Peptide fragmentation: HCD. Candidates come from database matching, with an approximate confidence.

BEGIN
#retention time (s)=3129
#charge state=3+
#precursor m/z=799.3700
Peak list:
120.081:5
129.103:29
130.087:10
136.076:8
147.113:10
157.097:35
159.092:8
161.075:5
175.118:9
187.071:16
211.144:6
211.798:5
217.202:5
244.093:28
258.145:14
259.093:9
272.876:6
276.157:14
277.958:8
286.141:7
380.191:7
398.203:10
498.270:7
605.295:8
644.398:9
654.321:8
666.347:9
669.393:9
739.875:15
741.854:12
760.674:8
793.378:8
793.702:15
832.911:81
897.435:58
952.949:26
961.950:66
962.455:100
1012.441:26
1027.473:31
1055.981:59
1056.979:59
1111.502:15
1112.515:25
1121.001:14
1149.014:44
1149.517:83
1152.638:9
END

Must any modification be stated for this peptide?
No, none to report.

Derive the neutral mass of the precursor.
Using (m/z − 1.00728) × 3, the mass is 2395.088 Da.

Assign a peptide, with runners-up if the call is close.
VGEGMEEGEFSEAREDLAALEK
Match probability: 99%

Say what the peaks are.
- imm. F, 120.081
- a(2), 129.103
- y(1)-NH3, 130.087
- y(1), 147.113
- b(2), 157.097
- int. GE, 187.071
- int. GEG, 244.093
- a(3), 258.145
- int. EE, 259.093
- y(2), 276.157
- b(3), 286.141
- y(6), 644.398
- y(12)++, 666.347
- y(13)++, 739.875
- precursor-H2O+++, 793.378
- precursor-NH3+++, 793.702
- y(15)++, 832.911
- y(16)++, 897.435
- y(17)-H2O++, 952.949
- y(17)++, 961.950
- y(17)++ M+1, 962.455
- y(18)++, 1027.473
- y(19)++, 1055.981
- y(20)-H2O++, 1111.502
- y(21)++, 1149.014
- y(21)++ M+1, 1149.517

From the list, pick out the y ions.
y1, y2, y6, y12, y13, y15, y16, y17, y18, y19 and y21.

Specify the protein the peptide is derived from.
Tubulin alpha-8 chain (TUBA8, Q9NY65), residues 409 to 430 (other genes whose proteins hold it: 3).

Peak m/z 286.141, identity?
The peak at m/z 286.141 belongs to b(3), i.e. the first 3 residues (VGE), charge 1+.